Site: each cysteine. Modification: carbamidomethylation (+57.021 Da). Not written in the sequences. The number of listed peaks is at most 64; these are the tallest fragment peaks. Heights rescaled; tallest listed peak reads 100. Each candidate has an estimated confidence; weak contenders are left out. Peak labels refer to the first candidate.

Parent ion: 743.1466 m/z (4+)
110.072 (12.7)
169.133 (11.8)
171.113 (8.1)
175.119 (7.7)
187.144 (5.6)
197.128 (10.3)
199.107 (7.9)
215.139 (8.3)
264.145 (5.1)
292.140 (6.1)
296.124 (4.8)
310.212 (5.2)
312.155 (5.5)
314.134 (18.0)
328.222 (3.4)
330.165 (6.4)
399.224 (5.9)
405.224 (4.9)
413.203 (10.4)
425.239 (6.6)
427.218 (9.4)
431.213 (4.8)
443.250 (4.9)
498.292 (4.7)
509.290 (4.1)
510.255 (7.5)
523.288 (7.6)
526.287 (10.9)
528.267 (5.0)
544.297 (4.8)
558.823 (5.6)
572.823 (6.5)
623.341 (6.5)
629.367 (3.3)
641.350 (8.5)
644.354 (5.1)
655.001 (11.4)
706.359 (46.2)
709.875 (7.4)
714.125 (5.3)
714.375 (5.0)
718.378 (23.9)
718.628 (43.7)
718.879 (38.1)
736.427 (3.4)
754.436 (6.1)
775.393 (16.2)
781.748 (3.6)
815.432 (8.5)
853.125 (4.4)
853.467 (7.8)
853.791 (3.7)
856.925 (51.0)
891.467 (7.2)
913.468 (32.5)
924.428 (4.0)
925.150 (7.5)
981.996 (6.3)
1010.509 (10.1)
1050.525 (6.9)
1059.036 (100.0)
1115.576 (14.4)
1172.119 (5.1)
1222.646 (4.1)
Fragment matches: 175.119 -> y1 +R, 644.354 -> y11++, 709.875 -> y12++ +M, 775.393 -> y13++ +M, 856.925 -> y14++ +Y, 913.468 -> y15++ +L, 981.996 -> y16++ +H, 655.001 -> y16+++, 1010.509 -> y17++ +G, 1059.036 -> y18++ +P, 706.359 -> y18+++, 1115.576 -> y19++ +L, 1172.119 -> y20++ +L, 781.748 -> y20+++, 1222.646 -> y21++ +T, 815.432 -> y21+++, 853.125 -> y22+++ +L, 891.467 -> y23+++ +D, 925.150 -> y24+++ +T, 718.378 -> y25++++ +P, 197.128 -> b2 +VP, 413.203 -> b4 +TD, 526.287 -> b5 +L, 572.823 -> b11++, 629.367 -> b12++ +L, 1050.525 -> y18-NH3++, 169.133 -> a2, 498.292 -> a5, 171.113 -> internal PT-CO, 187.144 -> internal LT-CO, 199.107 -> internal PT, 215.139 -> internal LT, 292.140 -> internal PGH, 296.124 -> internal PTD-H2O, 310.212 -> internal LTL-H2O, 312.155 -> internal TDL-H2O, 314.134 -> internal PTD, 328.222 -> internal LTL, 330.165 -> internal TDL, 405.224 -> internal LPGH, 427.218 -> internal PTDL, 431.213 -> internal TDLT, 443.250 -> internal DLTL, 528.267 -> internal PTDLT, 641.350 -> internal PTDLTL, 110.072 -> imm(H), 718.628 -> y25++++ M+1, 718.879 -> y25++++ M+2, 853.467 -> y22+++ M+1
Best candidate: VPTDLTLLPGHLYMMSEVLAKEEARR
Probability: 99%
Could also be: n/a
Mods: none
Molecular formula: C131H217N35O39S2
Calculated monoisotopic mass: 2968.5514 Da
Precursor error: +2.0 ppm
Backbone bonds with an ion: 16 of 25
Protein's organism: Homo sapiens
Measured neutral mass: 2968.557 Da

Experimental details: The sample under study is from Homo sapiens. Protein digestion was performed with trypsin. Precursors were fragmented using HCD.